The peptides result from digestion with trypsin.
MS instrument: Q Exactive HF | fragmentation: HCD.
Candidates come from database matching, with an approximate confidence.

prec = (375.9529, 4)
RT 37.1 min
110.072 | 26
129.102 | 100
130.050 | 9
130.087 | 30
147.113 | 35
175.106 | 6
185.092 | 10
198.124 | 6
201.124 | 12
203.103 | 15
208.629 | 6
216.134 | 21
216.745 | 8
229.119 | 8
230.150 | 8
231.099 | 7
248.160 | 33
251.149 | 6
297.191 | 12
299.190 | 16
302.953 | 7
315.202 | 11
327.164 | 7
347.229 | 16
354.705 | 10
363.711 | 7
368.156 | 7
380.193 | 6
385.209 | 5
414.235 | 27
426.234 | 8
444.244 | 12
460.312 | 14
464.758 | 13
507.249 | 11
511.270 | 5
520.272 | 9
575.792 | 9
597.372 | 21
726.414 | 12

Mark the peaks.
m/z 110.072: H immonium
m/z 129.102: y1-H2O
m/z 130.087: y1-NH3
m/z 147.113: y1
m/z 175.106: int. TT-CO
m/z 185.092: int. TT-H2O
m/z 198.124: b2-H2O
m/z 201.124: int. VT
m/z 203.103: int. TT
m/z 216.134: b2
m/z 229.119: int. VE
m/z 230.150: y2-H2O
m/z 231.099: int. ET
m/z 248.160: y2
m/z 251.149: int. HL
m/z 297.191: b3-H2O
m/z 299.190: y5(2+)
m/z 315.202: b3
m/z 347.229: y3
m/z 354.705: y6-H2O(2+)
m/z 363.711: y6(2+)
m/z 368.156: int. TEH
m/z 380.193: int. EHL
m/z 414.235: y7(2+)
m/z 426.234: b4-H2O
m/z 444.244: b4
m/z 460.312: y4
m/z 464.758: y8(2+)
m/z 520.272: y9-H2O(2+)
m/z 597.372: y5
m/z 726.414: y6

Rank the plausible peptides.
SKVEETTEHLVTK
ID confidence: confident, 99%

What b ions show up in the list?
b2, b3 and b4.

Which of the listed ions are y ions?
y1, y2, y3, y4, y5, y6, y7 and y8.

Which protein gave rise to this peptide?
Kinesin-like protein KIF11 (KIF11, P52732), residues 1033 to 1045.

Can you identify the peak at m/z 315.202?
The peak at m/z 315.202 is b3: the first 3 residues (SKV), charge 1+.